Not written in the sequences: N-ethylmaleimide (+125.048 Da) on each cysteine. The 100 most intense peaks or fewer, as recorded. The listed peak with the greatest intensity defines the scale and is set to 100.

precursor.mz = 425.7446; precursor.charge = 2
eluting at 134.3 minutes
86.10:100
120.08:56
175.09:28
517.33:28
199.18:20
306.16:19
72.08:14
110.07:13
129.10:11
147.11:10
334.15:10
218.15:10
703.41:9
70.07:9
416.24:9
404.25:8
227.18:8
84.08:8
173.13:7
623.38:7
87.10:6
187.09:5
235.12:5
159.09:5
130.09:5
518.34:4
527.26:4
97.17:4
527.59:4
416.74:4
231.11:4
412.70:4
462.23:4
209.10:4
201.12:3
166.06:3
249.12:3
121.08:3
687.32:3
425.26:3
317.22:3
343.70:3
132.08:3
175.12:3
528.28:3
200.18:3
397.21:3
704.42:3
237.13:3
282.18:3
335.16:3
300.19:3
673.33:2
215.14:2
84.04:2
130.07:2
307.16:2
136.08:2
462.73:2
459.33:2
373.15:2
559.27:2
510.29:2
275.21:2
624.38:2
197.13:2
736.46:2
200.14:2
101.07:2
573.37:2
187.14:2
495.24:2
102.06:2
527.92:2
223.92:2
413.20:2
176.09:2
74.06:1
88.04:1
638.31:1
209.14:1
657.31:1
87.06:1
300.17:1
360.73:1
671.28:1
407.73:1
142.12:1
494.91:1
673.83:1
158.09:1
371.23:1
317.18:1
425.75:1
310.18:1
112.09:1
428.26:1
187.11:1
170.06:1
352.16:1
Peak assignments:
m/z 147.11: y1
m/z 218.15: y2
m/z 317.22: y3
m/z 404.25: y4
m/z 517.33: y5
m/z 703.41: y6
m/z 334.15: b2
m/z 129.10: y1-H2O
m/z 130.09: y1-NH3
m/z 200.14: y2-H2O
m/z 201.12: y2-NH3
m/z 300.19: y3-NH3
m/z 343.70: y6-NH3²⁺
m/z 306.16: a2
m/z 425.75: parent²⁺
m/z 187.11: SV internal
m/z 300.17: WL internal
m/z 371.23: LSVA internal
m/z 72.08: imm V
m/z 84.08: imm K-NH3
m/z 86.10: imm L/I
m/z 120.08: imm F
m/z 159.09: imm W
m/z 87.10: imm L/I+i
m/z 121.08: imm F+i
m/z 307.16: a2+i
m/z 335.16: b2+i
m/z 518.34: y5+i
m/z 704.42: y6+i
Peptide: FWLSVAK [0.99]
PTMs: none | Chemical formula: C43H63N9O9 | Precursor mass error: -0.3 ppm | Matched intensity: 58% | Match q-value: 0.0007 | From protein: Uncharacterized protein, isoform C (Rer1, A0A140SRF8) | Protein positions: 121-127 | Precursor neutral mass: 849.475 Da | Order not shown by the fragments: none

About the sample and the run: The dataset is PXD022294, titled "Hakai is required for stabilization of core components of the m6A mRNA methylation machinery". Sample species: Drosophila melanogaster. Sample conditions: strain: S2R+; material: cells; genotype: control knockdown (lacZ dsRNA). Enzyme used for proteolysis: trypsin. Fragment spectra were generated by HCD and measured on Q Exactive Plus.